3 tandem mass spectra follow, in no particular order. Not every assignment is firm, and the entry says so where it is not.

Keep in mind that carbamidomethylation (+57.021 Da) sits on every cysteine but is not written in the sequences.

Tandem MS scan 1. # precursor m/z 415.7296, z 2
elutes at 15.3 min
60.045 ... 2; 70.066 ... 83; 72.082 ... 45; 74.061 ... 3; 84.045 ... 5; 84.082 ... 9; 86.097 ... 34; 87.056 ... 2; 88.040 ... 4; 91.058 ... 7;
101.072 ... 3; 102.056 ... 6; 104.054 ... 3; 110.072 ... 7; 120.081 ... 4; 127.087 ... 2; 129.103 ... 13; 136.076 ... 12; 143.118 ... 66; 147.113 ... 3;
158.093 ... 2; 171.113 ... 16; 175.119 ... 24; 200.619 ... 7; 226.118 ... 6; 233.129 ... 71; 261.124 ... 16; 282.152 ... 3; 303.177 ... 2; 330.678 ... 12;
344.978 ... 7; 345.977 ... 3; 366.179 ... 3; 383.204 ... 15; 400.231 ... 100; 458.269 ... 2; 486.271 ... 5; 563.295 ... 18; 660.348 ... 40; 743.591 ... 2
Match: AVPYPQR 85%; else other 15%
Calculated monoisotopic mass: 829.4446 Da
Backbone bonds with an ion: 5 of 6
Protein: Beta-casein (CSN2, P02666)
Precursor neutral mass: 829.445 Da
Peak assignments:
- 70.07: P immonium
- 72.08: V immonium
- 84.05: Q-NH3 immonium
- 101.07: Q immonium
- 136.08: Y immonium
- 143.12: a2
- 158.09: y1-NH3
- 171.11: b2
- 175.12: y1
- 226.12: PQ internal
- 233.13: PY-CO internal
- 261.12: PY internal
- 282.15: y4++
- 303.18: y2
- 330.68: y5++
- 383.20: y3-NH3
- 400.23: y3
- 563.30: y4
- 660.35: y5

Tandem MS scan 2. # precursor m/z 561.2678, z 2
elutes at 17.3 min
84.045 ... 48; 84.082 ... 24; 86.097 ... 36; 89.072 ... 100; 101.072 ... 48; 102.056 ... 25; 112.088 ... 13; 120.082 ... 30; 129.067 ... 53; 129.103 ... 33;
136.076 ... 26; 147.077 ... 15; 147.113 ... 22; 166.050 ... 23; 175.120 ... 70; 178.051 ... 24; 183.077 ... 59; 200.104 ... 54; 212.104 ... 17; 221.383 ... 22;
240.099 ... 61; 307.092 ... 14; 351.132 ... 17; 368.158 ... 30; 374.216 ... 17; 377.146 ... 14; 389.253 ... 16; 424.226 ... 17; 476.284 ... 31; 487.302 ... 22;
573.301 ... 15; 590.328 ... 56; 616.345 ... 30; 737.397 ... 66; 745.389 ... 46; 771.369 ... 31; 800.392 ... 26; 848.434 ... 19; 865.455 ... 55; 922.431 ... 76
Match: unassigned
Precursor neutral mass: 1120.521 Da

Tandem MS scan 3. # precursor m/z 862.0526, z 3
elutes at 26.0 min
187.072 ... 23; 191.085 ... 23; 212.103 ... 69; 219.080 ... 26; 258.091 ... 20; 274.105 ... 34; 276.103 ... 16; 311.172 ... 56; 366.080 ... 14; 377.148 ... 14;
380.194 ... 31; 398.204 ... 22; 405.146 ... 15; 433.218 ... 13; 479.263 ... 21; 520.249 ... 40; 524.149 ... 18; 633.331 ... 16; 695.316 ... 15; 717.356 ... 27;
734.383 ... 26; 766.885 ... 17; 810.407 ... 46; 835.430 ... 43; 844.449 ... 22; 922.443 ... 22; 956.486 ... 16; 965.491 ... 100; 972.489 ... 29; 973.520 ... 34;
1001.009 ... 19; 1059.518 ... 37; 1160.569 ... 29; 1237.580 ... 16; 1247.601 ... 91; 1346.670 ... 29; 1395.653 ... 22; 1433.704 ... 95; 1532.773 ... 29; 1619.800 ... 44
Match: unknown
Precursor neutral mass: 2583.136 Da

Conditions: The analysed material came from Toxoplasma gondii RH. For digestion, trypsin was used. Precursors were fragmented using HCD; instrument: Q Exactive HF.